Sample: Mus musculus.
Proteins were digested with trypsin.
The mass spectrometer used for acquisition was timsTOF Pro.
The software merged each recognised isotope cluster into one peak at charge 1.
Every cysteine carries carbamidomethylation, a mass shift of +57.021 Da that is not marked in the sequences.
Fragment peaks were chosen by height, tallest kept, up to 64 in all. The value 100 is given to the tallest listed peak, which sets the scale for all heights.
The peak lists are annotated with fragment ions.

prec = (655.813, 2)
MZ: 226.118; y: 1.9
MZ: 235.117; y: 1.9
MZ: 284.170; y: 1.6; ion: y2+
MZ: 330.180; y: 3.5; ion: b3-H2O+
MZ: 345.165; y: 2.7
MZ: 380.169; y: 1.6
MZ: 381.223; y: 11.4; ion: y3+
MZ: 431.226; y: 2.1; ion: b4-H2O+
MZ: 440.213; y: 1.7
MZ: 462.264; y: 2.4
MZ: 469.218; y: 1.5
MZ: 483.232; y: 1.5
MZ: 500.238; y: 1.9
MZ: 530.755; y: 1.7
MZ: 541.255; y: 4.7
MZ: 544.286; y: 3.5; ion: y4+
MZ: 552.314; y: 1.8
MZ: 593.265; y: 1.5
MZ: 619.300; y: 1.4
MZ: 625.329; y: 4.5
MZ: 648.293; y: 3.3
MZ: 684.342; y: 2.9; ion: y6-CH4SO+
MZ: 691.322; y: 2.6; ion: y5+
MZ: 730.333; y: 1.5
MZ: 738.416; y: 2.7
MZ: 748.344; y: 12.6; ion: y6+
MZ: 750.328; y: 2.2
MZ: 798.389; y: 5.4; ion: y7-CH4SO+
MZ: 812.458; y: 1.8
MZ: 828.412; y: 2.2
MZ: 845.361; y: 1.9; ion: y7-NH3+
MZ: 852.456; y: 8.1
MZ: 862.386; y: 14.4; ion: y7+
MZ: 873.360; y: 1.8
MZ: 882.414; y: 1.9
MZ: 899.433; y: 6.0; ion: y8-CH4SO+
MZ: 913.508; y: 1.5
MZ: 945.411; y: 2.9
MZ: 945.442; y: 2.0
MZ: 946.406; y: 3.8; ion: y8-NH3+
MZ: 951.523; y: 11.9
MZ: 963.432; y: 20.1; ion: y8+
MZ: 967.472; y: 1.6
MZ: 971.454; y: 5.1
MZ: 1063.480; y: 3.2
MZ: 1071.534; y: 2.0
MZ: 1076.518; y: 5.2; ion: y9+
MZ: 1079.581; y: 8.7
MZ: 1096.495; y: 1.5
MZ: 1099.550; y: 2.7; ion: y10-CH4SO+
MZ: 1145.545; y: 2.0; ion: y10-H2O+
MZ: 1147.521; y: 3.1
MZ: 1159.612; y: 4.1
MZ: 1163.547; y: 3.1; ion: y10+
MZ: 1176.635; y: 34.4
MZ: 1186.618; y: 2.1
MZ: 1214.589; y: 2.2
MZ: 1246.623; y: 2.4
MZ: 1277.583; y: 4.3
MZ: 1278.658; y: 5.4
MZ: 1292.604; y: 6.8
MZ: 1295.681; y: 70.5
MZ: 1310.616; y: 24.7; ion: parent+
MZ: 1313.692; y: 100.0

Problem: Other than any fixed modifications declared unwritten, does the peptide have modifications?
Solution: Yes, it has oxidation on M7.

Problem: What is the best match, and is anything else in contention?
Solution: FSLTNGM[+15.9949]YPHK (0.99)

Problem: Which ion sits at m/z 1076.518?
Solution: The peak at m/z 1076.518 is assigned to y9+, which represents the last 9 residues (LTNGMYPHK), charge 1+.